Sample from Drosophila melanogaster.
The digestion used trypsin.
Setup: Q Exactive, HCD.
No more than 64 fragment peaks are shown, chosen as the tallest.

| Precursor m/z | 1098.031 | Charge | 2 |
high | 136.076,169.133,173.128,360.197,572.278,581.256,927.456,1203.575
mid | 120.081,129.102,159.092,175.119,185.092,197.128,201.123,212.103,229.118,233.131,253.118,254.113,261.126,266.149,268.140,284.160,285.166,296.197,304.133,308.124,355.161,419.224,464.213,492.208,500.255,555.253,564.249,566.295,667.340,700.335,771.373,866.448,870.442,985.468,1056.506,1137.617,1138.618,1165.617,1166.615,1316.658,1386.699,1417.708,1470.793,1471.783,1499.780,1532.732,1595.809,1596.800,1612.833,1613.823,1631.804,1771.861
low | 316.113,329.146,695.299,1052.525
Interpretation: M(ox)LVGM(ox)VDTIFADVAQPDQGR [0.99]
Chemical formula: C93H151N25O32S2
Theoretical neutral mass: 2194.0398 Da
Share of listed intensity explained: 44%
From protein: rRNA 2'-O-methyltransferase fibrillarin (Fib, Q9W1V3)
Protein positions: 250-269
Precursor neutral mass: 2194.047 Da
Stretches of unproven order: M1-L2, G4-M5, P16-G19
Identified fragments: 175.119 y1 | 572.278 y5 | 700.335 y6 | 771.373 y7 | 870.442 y8 | 985.468 y9 | 1056.506 y10 | 1203.575 y11 | 1316.658 y12 | 1417.708 y13 | 1532.732 y14 | 1631.804 y15 | 261.126 b2 | 360.197 b3 | 564.249 b5 | 555.253 y5-NH3 | 1771.861 y17-CH4SO | 197.128 b2-CH4SO | 296.197 b3-CH4SO | 500.255 b5-CH4SO | 233.131 a2 | 304.133 VGM(ox) internal | 120.081 imm(F)